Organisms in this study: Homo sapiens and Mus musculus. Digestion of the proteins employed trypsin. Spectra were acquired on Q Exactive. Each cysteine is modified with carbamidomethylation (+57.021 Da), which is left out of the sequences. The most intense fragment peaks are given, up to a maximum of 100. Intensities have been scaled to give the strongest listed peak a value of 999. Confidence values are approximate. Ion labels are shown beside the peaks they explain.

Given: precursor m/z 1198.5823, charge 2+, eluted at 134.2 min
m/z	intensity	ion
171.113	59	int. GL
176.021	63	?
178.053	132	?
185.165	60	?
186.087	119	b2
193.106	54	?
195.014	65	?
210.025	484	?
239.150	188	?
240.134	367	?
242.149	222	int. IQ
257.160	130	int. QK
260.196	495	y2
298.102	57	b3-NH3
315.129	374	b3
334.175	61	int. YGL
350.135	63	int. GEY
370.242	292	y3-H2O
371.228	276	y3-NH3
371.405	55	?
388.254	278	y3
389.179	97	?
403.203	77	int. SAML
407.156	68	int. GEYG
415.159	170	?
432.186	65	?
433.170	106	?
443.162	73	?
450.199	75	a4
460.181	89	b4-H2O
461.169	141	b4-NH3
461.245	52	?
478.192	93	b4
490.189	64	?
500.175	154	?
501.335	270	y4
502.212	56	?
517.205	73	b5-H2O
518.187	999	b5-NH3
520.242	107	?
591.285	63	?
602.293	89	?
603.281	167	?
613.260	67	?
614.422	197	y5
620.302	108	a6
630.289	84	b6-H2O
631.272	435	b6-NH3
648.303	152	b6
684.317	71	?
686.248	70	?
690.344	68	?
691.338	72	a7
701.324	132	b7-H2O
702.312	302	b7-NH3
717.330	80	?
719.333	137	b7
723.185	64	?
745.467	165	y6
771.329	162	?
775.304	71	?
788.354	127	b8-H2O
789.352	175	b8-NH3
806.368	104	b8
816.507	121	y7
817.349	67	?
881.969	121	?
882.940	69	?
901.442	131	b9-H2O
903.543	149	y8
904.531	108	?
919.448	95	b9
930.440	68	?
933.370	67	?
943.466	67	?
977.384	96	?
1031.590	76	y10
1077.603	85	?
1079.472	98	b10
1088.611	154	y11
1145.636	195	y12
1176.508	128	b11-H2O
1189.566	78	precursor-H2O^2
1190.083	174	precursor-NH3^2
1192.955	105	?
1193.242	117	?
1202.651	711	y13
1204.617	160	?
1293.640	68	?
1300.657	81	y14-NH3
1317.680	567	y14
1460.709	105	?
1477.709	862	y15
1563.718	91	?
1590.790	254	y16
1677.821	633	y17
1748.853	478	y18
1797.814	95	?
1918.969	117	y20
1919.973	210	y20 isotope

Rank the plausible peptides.
QGEYGLASICN(+0.98)GGGGASAMLIQKL [confident, 99%]